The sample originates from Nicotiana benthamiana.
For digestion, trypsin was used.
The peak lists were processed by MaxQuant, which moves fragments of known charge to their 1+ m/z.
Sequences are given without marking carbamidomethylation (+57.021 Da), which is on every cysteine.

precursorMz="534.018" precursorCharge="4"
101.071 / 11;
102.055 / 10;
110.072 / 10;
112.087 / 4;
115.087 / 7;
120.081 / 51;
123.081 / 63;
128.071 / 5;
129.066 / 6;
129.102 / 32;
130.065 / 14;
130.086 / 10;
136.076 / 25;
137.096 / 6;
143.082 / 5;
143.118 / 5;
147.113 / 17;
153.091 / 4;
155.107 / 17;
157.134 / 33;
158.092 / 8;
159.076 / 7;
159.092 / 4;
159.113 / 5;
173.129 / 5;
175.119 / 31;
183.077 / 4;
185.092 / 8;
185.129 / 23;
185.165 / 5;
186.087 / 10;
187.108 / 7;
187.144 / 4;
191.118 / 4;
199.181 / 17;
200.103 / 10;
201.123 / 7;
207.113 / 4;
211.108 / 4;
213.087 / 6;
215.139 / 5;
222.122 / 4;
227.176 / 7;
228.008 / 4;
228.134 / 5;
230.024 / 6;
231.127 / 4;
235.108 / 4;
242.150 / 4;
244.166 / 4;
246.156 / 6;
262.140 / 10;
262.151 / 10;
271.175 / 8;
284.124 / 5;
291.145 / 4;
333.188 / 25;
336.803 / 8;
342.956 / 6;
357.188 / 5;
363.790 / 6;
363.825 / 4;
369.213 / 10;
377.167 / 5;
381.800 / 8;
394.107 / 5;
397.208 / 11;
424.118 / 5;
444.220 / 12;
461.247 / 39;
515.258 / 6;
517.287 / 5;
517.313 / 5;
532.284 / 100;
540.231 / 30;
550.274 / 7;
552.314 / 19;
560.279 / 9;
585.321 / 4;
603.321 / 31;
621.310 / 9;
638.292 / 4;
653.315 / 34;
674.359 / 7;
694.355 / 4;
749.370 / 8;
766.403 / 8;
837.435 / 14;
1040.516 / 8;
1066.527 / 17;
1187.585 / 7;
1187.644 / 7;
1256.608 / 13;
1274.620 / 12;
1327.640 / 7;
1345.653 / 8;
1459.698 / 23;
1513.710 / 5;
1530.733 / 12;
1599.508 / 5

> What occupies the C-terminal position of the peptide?
Arginine, written R.

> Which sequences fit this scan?
ALAGHKDEAFFSANAAAQASR
How sure: 99%

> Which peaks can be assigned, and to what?
101.07 Q immonium | 102.06 E immonium | 110.07 H immonium | 112.09 R-NH3 immonium | 115.09 AA-CO internal | 120.08 F immonium | 129.07 AG internal | 143.08 AA internal | 157.13 a2+ | 158.09 y1-NH3+ | 159.08 SA internal | 175.12 y1+ | 185.13 b2+ | 186.09 AN internal | 200.10 AQ internal | 207.11 FS-CO internal | 222.12 y4-H2O++ | 231.13 y4++ | 235.11 FS internal | 242.15 LAG internal | 262.15 y2+ | 333.19 y3+ | 444.22 y4-NH3+ | 461.25 y4+ | 515.26 y5-NH3+ | 532.28 y5+ | 603.32 y6+ | 674.36 y7+ | 1040.52 b10+ | 1187.59 b11+ | 1256.61 b12-H2O+ | 1274.62 b12+ | 1327.64 b13-H2O+ | 1345.65 b13+ | 1459.70 b14+ | 1513.71 b15-NH3+ | 1530.73 b15+